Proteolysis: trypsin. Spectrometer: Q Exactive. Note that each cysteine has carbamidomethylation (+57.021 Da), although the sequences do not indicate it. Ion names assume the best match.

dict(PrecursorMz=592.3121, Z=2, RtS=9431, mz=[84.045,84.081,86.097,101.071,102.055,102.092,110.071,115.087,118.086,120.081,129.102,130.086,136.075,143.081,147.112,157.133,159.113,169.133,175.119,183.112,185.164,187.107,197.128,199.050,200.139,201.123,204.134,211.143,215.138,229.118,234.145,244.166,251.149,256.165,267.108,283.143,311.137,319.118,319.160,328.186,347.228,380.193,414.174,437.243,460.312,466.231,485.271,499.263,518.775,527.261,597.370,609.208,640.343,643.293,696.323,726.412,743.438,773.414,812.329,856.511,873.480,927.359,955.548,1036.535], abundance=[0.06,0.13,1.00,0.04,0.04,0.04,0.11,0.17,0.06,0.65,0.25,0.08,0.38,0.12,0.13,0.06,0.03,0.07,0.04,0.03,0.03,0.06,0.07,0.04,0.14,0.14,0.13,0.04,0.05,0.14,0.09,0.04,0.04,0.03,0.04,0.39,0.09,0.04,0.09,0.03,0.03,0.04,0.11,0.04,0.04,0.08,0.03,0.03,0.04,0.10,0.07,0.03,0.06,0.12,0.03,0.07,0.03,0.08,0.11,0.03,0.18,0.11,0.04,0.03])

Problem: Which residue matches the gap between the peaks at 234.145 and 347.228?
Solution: A gap of 113.083 fits leucine or isoleucine (L/I), residue mass 113.084.

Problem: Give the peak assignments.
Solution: 147.112 is y1, 234.145 is y2, 347.228 is y3, 460.312 is y4, 597.370 is y5, 726.412 is y6, 873.480 is y7, 437.243 is y7^2, 1036.535 is y8, 518.775 is y8^2, 311.137 is b2, 129.102 is y1-18, 130.086 is y1-17, 283.143 is a2, 183.112 is int(LS-18), 201.123 is int(LS), 251.149 is int(HL), 267.108 is int(EH), 380.193 is int(EHL), 414.174 is int(FEH), 527.261 is int(FEHL), 84.045 is Imm-E-18, 84.081 is Imm-K-17, 86.097 is Imm-L/I, 102.055 is Imm-E, 110.071 is Imm-H, 120.081 is Imm-F, 136.075 is Imm-Y

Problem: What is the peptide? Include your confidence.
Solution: FYFEHLLSK - secure, 99%